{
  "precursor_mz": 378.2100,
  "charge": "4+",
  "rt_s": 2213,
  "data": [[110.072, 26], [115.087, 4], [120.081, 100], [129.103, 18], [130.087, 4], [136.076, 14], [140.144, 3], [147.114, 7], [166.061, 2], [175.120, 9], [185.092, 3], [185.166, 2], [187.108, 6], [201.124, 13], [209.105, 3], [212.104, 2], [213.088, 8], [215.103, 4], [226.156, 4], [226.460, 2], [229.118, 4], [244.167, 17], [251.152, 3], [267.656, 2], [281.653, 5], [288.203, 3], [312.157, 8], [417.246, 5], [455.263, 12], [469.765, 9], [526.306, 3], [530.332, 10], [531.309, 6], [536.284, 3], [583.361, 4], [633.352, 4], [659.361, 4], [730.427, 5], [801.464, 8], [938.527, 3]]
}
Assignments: 120.081 -> imm F, 110.072 -> imm H, 129.103 -> y1-H2O+, 244.167 -> y2+, 455.263 -> y4+, 469.765 -> y8++, 801.464 -> y7+, 213.088 -> PD internal, 312.157 -> PDV internal, 147.114 -> y1+, 187.108 -> DV-CO internal, 730.427 -> y6+, 130.087 -> y1-NH3+, 226.156 -> y2-H2O+, 633.352 -> y11++, 215.103 -> DV internal, 583.361 -> y5+, 251.152 -> IH internal, 209.105 -> HA internal, 526.306 -> y9++, 185.092 -> PD-CO internal, 938.527 -> y8+, 212.104 -> PN internal
Peptide call: FPDVIHAFKPNPK 99%
Modifications: none
Elemental formula: C73H108N18O17
Precursor error: -2.0 ppm
Share of listed intensity explained: 74%
Cleavages seen: 9 of 12
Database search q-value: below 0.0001

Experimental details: Protease used: trypsin. Which fragmentation method? HCD.